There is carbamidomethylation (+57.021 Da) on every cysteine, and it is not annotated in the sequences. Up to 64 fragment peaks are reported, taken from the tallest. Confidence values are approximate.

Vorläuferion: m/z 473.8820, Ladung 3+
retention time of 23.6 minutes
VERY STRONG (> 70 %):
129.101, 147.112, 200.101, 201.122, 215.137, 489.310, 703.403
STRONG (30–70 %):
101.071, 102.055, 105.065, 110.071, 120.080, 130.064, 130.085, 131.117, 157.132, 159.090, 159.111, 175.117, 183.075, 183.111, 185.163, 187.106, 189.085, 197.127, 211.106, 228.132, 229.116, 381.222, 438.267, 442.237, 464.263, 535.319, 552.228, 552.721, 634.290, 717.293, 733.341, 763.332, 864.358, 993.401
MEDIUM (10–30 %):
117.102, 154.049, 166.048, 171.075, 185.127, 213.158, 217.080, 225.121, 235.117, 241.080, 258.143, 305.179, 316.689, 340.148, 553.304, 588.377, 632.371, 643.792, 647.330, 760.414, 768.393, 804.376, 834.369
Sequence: AQVQEFCDHGTK
Confidence: 99%
Calculated monoisotopic mass: 1418.6249 Da
Error: -0.5 ppm
Share of listed intensity explained: 33%
Protein's organism: Sparus aurata
Neutral mass: 1418.624 Da
Order not shown by the fragments: A1-Q2, V3-Q4, C7-D8, G10-T11
Marked peaks: 101.07 [Imm-Q], 102.06 [Imm-E], 110.07 [Imm-H], 120.08 [Imm-F], 129.10 [y1-18], 130.09 [y1-17], 147.11 [y1], 183.08 [b2-17], 200.10 [b2], 305.18 [y3], 442.24 [y4], 552.23 [y9-18^2+], 552.72 [y9-17^2+], 717.29 [y6], 864.36 [y7], 993.40 [y8]

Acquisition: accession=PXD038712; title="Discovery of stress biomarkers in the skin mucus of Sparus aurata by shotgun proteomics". The sample comes from Sparus aurata. Conditions of this sample: material: skin mucus; treatment: repeated net-handling. Digested with trypsin. For these measurements the instrument was Q Exactive.